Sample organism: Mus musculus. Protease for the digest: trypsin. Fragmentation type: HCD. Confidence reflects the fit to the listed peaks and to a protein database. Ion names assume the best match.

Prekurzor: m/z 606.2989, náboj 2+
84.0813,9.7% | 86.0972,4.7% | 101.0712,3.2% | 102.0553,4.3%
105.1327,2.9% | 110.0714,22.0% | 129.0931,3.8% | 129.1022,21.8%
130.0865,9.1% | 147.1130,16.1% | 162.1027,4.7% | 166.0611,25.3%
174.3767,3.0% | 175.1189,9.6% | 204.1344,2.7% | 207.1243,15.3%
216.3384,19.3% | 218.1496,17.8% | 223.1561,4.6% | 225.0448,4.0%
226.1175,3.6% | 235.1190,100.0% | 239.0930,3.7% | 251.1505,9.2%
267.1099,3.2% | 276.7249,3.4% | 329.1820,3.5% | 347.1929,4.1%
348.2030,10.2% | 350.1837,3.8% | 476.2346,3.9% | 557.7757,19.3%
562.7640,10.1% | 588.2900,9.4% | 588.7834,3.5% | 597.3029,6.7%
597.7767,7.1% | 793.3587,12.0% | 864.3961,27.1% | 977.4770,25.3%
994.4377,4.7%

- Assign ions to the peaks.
  147.1130: y1 +K; 218.1496: y2 +A; 347.1929: y3 +E; 476.2346: y4 +E; 793.3587: y7 +TSE; 864.3961: y8 +A; 977.4770: y9 +L; 557.7757: y10(2+) +H; 235.1190: b2 +PH; 348.2030: b3 +L; 129.1022: y1-H2O; 130.0865: y1-NH3; 329.1820: y3-H2O; 207.1243: a2; 223.1561: internal-HL-CO; 251.1505: internal-HL; 84.0813: immonium K-NH3; 86.0972: immonium L/I; 102.0553: immonium E; 110.0714: immonium H

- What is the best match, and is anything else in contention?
  PHLATSEEEAK [confident]

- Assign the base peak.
  The peak at m/z 235.1190 comes from b2, that is, the first 2 residues (PH), charge 1+.

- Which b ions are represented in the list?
  b2 and b3.

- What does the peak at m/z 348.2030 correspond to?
  The identity of the m/z 348.2030 peak is b3: the first 3 residues (PHL), charge 1+.